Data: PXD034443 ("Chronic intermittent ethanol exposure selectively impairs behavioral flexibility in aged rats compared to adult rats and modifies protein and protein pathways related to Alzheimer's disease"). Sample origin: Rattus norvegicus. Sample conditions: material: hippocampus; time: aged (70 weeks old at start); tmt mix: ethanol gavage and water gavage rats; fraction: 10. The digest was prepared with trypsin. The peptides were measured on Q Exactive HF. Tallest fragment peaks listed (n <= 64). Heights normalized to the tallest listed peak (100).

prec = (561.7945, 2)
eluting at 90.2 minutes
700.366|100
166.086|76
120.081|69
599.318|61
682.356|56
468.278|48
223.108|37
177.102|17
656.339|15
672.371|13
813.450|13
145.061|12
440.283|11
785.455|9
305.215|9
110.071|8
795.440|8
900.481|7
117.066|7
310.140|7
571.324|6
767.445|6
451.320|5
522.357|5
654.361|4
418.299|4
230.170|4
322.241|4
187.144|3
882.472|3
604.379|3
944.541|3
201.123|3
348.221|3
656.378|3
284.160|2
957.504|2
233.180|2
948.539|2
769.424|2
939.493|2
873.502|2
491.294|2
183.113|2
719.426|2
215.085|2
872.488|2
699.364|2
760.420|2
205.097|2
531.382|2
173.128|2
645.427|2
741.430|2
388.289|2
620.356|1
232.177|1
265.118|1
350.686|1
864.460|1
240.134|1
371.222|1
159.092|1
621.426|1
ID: [TMTpro]-YMTISGF
Conf.: secure
PTMs: a TMTpro tag on the N-terminus | Elemental formula: C46[13C]7H80N8[15N]2O14S | Intensity explained: 82% | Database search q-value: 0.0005 | Organism: Rattus norvegicus | Precursor neutral mass: 1121.574 Da | Order not shown by the fragments: none
Assignments: 117.066 internal SG-CO, 120.081 F immonium, 145.061 internal SG, 166.086 y1, 173.128 internal IS-CO, 183.113 internal IS-H2O, 201.123 internal IS, 205.097 y2-H2O, 223.108 y2, 305.215 intact tag, 310.140 y3, 440.283 a1, 468.278 b1, 571.324 a2, 599.318 b2, 672.371 a3, 682.356 b3-H2O, 700.366 b3, 785.455 a4, 795.440 b4-H2O, 813.450 b4, 872.488 a5, 882.472 b5-H2O, 900.481 b5, 939.493 b6-H2O, 957.504 b6